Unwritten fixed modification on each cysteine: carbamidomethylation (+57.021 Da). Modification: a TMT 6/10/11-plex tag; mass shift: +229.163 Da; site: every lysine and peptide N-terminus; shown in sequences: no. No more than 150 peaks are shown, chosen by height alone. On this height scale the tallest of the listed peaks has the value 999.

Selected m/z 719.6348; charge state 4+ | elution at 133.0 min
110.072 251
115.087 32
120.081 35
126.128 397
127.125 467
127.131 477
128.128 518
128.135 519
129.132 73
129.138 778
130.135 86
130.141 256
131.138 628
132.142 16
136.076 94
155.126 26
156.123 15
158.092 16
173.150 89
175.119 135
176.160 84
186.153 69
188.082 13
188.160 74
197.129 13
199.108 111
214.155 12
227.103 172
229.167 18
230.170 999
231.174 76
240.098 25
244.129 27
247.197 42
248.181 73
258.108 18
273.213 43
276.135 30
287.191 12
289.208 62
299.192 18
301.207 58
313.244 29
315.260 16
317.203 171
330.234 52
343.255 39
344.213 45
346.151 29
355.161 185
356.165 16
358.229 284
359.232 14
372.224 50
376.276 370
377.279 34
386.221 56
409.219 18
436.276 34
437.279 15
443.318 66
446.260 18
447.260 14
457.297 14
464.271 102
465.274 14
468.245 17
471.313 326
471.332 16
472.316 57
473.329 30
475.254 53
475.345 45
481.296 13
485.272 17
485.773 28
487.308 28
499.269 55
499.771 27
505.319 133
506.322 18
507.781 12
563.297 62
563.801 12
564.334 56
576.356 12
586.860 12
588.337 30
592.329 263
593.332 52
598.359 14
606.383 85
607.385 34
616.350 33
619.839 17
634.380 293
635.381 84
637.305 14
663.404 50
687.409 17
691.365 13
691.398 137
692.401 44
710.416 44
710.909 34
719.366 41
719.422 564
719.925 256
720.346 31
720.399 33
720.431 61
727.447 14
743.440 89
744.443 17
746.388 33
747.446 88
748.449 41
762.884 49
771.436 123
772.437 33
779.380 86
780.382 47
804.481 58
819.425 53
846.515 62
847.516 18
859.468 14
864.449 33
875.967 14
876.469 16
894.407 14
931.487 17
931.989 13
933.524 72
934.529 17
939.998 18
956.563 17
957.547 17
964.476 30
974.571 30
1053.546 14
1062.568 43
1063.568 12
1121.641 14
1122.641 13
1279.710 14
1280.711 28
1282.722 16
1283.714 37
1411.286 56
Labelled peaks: 110.07 = H immonium | 126.13 = reporter ion | 127.13 = reporter ion | 127.13 = reporter ion | 128.13 = reporter ion | 128.14 = reporter ion | 129.13 = reporter ion | 129.14 = reporter ion | 130.14 = reporter ion | 130.14 = reporter ion | 131.14 = reporter ion | 132.14 = reporter ion M+1 | 136.08 = Y immonium | 158.09 = y1-NH3 | 175.12 = y1 | 230.17 = tag ion | 231.17 = tag ion M+1 | 258.11 = internal-DAA | 330.23 = a1 | 355.16 = internal-PEQ | 356.17 = internal-PEQ M+1 | 358.23 = b1 | 359.23 = b1 M+1 | 386.22 = b4++ | 409.22 = y3 | 443.32 = a2 | 468.25 = internal-PEQL | 471.31 = b2 | 472.32 = b2 M+1 | 499.27 = b6++ | 499.77 = b6++ M+1 | 563.30 = b7++ | 563.80 = b7++ M+1 | 606.38 = a3 | 607.39 = a3 M+1 | 619.84 = b8++ | 634.38 = b3 | 635.38 = b3 M+1 | 637.31 = y5 | 743.44 = a4 | 744.44 = a4 M+1 | 762.88 = y12++ | 771.44 = b4 | 772.44 = b4 M+1 | 779.38 = y7 | 780.38 = y7 M+1 | 819.43 = y13++ | 875.97 = y14++ | 876.47 = y14++ M+1 | 894.41 = y8 | 931.49 = y15-NH3++ | 931.99 = y15-NH3++ M+1 | 940.00 = y15++
Sequences that fit:
#1 QLYHPEQLISGKEDAANNYAR - 99%
Molecular formula: C121[13C]8H201N33[15N]2O39
Theoretical neutral mass: 2874.5030 Da
Precursor mass error: +2.5 ppm
Bonds covered: 13 of 20
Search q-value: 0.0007
Observed mass: 2874.510 Da
Residues whose order the peaks leave open: P5-E6, S10-E13, Y19-A20

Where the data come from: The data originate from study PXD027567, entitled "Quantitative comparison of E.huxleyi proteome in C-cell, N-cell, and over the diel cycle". Taxon: Emiliania huxleyi. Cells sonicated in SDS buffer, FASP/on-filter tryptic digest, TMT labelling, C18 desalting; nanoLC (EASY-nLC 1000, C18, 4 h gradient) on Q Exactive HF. Digestion was done with trypsin. Data were collected with HCD fragmentation on Q Exactive HF.